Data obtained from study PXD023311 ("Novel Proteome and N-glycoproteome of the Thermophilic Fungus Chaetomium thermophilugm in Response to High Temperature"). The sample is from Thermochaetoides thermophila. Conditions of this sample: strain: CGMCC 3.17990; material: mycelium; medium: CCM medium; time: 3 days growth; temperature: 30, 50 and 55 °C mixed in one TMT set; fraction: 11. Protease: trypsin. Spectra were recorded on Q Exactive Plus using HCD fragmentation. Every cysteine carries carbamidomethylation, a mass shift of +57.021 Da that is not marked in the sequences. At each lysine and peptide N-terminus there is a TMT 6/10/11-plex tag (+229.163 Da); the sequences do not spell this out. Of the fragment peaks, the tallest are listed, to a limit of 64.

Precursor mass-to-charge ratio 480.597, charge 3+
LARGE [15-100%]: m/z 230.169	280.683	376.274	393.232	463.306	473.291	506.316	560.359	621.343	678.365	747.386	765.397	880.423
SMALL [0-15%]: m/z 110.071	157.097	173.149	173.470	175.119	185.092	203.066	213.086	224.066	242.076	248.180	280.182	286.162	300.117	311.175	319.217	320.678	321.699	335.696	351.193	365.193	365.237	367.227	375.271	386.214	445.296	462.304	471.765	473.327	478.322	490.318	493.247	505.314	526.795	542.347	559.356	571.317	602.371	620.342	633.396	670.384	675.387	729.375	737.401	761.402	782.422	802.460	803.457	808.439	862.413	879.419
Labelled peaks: y2 (463.306); y3 (560.359); y3^2+ (280.683); b6 (880.423); b3 (621.343); y1 (376.274); intact tag (230.169); b2 (506.316); b1 (393.232); b4 (678.365); b5-H2O (747.386); b5 (765.397); a5 (737.401); a1 (365.237); y3-H2O (542.347); y2-H2O (445.296); int PS (185.092); b6-H2O (862.413); a2 (478.322); int PS-CO (157.097); int DP (213.086); y4 (675.387); int SD (203.066); int SDP (300.117)
ID: YLDGSDPSK
Probability: 99%
Theoretical neutral mass: 1438.7710 Da | Source protein: NAD-specific glutamate dehydrogenase (CTHT_0027020, G0S6V6) | Organism: Chaetomium thermophilum | Observed mass: 1438.769 Da